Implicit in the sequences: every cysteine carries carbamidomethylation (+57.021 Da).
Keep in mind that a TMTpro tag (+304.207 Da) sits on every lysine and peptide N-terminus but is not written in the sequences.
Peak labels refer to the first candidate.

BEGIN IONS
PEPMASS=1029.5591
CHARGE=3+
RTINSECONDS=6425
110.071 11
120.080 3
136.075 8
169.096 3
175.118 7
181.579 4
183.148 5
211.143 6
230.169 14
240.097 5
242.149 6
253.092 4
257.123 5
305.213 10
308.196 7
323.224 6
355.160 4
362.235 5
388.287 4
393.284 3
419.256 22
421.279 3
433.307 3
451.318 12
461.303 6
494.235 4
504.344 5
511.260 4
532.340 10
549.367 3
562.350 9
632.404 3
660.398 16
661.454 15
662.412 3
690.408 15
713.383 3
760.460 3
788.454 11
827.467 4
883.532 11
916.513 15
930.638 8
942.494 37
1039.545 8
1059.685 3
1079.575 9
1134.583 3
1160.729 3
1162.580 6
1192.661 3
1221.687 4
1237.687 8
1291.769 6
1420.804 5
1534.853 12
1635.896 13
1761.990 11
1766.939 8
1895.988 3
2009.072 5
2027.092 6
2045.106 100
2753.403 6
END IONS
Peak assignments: y1 451.318, y3 661.454, y5 930.638, y6 1059.685, y7 1160.729, y8 1291.769, y9 1420.804, y11 1635.896, y12 1766.939, b1 419.256, b2 532.340, b3 660.398, b4 788.454, b5 916.513, b6 1079.575, b7 1192.661, y1-H2O 433.307, a2 504.344, a3 632.404, a4 760.460, Y immonium 136.075, tag ion 305.213
Likeliest peptide: NLQQQYLQMSQEMTELRPLK
Confidence in the match: firm, 99%
Formula: C122[13C]14H226N32[15N]4O40S2
Calculated mass: 3085.6550 Da
Mass error: +0.2 ppm
Bonds covered: 16 of 19
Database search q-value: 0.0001
Protein: Golgb1 protein (Golgb1, B2RWW2)
Protein positions: 2879-2898
Order not fixed by the main ion series: S10-Q11, L16-R17, P18-L19

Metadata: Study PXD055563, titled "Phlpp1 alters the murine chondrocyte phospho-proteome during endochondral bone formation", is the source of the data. Organism(s): Mus musculus. Recorded for this sample: material: chondrocytes; extract: total protein (unenriched); fraction: 11. Digestion protease: trypsin. Mass spectrometer: Orbitrap Fusion Lumos.